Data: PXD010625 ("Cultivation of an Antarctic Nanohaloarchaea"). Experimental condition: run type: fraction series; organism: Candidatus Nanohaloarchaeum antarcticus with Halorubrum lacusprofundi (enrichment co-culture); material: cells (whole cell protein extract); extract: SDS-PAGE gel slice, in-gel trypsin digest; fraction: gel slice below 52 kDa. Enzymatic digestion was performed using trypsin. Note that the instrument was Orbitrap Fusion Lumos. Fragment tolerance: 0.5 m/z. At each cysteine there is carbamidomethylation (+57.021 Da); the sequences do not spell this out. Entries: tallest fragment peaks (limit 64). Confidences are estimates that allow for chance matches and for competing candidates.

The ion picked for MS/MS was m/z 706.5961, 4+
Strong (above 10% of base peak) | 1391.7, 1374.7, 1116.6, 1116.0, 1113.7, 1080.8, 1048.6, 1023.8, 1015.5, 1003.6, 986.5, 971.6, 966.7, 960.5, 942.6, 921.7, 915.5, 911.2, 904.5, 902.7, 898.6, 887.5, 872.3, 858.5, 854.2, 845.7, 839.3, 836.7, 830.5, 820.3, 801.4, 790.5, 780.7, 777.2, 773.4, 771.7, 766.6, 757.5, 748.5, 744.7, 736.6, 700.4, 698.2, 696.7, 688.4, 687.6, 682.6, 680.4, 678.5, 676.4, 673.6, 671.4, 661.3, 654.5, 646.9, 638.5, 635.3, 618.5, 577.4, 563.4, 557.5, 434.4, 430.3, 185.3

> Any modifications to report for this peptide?
None to report.

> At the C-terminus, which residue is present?
Arginine, R.

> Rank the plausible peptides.
QLLDHAAEHGYGVPAFNVNNLEQMR (prob. 99%)

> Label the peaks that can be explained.
904.5 y7, 696.7 b13^2, 780.7 b15^2, 911.2 b17^2, 563.4 y4, 790.5 y6, 1391.7 b13, 854.2 b16^2, 676.4 y5, 646.9 b12^2, 887.5 y7-NH3, 687.6 b13-H2O^2, 1003.6 y8, 773.4 y6-NH3, 661.3 b6-NH3, 986.5 y8-NH3, 434.4 y3, 618.5 b11^2, 678.5 b6, 1015.5 b9, 757.5 y13-H2O^2, 766.6 y13^2, 960.5 b18^2

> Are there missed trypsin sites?
No missed sites.

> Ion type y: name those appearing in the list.
y3, y4, y5, y6, y7, y8 and y13.

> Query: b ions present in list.
b6, b9, b11, b12, b13, b15, b16, b17 and b18.